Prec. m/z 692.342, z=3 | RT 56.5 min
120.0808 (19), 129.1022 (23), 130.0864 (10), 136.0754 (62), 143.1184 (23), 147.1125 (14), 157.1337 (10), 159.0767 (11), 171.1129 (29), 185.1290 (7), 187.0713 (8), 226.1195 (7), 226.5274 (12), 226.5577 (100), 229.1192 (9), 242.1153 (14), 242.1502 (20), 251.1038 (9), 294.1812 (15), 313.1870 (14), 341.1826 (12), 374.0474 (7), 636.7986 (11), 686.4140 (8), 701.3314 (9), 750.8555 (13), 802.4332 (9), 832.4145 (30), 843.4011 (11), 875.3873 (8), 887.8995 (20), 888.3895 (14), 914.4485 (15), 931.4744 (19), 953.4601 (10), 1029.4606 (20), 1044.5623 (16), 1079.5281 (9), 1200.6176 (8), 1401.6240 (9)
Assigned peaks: Imm-Y (136.08) | b2 (171.11) | a2 (143.12) | y1-H2O (129.10) | IQ internal (242.15) | y15-NH3++ (887.90) | y9 (1029.46) | Imm-F (120.08) | y2 (294.18) | y8 (914.45) | y1 (147.11) | AIQ internal (313.19) | y13++ (750.86) | y11++ (636.80) | y7 (843.40) | AS internal (159.08) | AI-CO internal (157.13) | y1-NH3 (130.09) | y12 (1401.62) | y12++ (701.33) | VE internal (229.12) | DA internal (187.07) | AI internal (185.13)
Peptide call: VAIQYVEDKDASNNFSFK, very strong
Mods: none
Theoretical neutral mass: 2074.0007 Da
Bonds covered: 9 of 17
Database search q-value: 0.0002
Precursor neutral mass: 2074.004 Da
Stretches of unproven order: V1-A2, I3-Y5, D8-K9, S12-S16

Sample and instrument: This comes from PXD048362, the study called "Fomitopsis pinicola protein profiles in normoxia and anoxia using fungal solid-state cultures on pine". Taxonomy: Fomitopsis pinicola. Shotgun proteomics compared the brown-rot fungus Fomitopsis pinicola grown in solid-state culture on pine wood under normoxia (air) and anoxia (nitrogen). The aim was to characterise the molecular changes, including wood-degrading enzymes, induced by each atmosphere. enzyme=trypsin. Acquired on Orbitrap Exploris 480.